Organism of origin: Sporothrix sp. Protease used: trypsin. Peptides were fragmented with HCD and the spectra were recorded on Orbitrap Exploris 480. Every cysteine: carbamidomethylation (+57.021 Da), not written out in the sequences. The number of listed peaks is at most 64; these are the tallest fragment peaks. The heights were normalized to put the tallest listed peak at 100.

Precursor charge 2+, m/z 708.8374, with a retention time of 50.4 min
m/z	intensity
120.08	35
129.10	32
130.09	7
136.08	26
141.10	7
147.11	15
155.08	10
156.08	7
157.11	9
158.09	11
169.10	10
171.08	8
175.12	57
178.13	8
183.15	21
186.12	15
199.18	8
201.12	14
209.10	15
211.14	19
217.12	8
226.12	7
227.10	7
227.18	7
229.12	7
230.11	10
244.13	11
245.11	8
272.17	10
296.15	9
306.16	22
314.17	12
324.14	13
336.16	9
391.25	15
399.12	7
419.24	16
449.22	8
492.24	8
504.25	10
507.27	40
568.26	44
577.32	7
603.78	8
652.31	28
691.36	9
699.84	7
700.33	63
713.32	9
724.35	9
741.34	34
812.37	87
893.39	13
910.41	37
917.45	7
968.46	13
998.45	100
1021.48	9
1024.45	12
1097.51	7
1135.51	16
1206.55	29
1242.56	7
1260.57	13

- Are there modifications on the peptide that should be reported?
  No.

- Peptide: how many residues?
  It has 11 residues.

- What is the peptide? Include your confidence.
  RYEFQADNFAR
Reliability: 0.99

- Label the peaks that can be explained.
  175.12 y1, 507.27 y4, 968.46 y8, 1097.51 y9, 1260.57 y10, 724.35 b5, 910.41 b7, 1024.45 b8, 1242.56 b10, 157.11 y1-H2O, 158.09 y1-NH3, 699.84 parent-H2O++, 700.33 parent-NH3++, 120.08 F immonium, 136.08 Y immonium

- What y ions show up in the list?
  y1, y4, y8, y9 and y10.

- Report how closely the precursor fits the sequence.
  theoretical_mz=708.8364; error=+1.4 ppm.

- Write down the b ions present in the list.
  b5, b7, b8 and b10.

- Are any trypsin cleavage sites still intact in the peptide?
  The peptide has 1, after R1.